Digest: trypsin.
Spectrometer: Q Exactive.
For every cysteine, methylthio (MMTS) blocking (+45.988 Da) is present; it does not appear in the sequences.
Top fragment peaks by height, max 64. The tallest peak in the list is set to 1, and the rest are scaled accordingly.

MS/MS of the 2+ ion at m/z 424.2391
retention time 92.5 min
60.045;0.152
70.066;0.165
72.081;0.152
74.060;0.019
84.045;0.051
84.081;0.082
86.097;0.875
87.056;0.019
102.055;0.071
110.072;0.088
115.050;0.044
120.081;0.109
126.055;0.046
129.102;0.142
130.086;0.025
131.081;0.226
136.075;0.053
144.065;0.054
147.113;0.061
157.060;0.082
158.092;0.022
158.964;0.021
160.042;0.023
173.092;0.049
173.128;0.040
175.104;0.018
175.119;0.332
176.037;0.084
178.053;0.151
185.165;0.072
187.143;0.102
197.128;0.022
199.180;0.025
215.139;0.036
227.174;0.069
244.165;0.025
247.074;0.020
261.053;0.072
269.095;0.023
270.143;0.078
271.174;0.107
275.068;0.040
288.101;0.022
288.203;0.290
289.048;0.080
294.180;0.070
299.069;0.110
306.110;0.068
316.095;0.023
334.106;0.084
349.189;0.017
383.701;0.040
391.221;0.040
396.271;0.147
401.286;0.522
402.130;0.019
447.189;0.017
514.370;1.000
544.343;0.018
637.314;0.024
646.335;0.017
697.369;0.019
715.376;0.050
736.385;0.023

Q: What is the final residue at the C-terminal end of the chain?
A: Arginine, i.e. R.

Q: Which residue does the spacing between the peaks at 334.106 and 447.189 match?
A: The difference is 113.083, which corresponds to leucine or isoleucine (L/I), residue mass 113.084.

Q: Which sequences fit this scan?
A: SMDILLR (prob. 95%)

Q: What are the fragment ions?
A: a1 = 60.05, imm L/I = 86.10, y1-NH3 = 158.09, y1 = 175.12, IL-CO internal = 199.18, IL internal = 227.17, MD internal = 247.07, y2-NH3 = 271.17, y2 = 288.20, a3 = 306.11, b3-H2O = 316.10, b3 = 334.11, y3 = 401.29, b4 = 447.19, y4 = 514.37

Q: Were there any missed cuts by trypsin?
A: None were missed.

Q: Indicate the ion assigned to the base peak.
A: At m/z 514.370: y4, corresponding to the last 4 residues (ILLR), charge 1+.